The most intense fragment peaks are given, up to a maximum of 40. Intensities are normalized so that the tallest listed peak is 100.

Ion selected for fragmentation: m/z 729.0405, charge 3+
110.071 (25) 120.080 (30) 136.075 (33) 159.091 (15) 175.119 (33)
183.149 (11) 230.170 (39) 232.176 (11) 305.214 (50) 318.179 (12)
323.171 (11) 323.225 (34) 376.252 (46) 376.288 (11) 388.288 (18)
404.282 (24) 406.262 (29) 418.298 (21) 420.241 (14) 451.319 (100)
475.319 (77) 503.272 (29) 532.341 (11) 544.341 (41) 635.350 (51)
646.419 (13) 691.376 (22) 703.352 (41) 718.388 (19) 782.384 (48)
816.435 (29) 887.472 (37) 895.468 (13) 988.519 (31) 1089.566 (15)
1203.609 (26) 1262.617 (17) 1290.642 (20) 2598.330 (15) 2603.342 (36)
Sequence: [TMTpro]-AVC[Carbamidomethyl]M[Oxidation]LSNTTAIAEAWAR
Confidence: 99%
Monoisotopic mass: 2184.0992 Da | Precursor mass error: +0.2 ppm | Cleavages seen: 13 of 16 | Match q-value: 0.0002 | Stretches of unproven order: A12-E13, A14-A16
Assignments: y1 (175.119); y4 (503.272); y6 (703.352); y7 (816.435); y8 (887.472); y9 (988.519); y10 (1089.566); y11 (1203.609); y12 (1290.642); b1 (376.252); b2 (475.319); b3 (635.350); b4 (782.384); b5 (895.468); b4-CH4SO (718.388); imm. W (159.091); cleaved tag (305.214)

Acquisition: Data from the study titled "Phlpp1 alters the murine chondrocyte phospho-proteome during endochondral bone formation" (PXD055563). Species sampled: Mus musculus. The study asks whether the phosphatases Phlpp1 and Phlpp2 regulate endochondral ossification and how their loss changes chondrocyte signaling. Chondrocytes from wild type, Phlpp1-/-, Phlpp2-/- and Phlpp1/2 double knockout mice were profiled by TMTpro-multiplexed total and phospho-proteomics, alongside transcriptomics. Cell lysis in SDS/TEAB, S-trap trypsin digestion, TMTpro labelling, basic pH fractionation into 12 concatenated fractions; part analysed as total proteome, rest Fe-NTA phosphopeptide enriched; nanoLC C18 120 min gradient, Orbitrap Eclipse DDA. Experimental condition: material: chondrocytes; extract: total protein (unenriched); fraction: 02. Digestion: trypsin.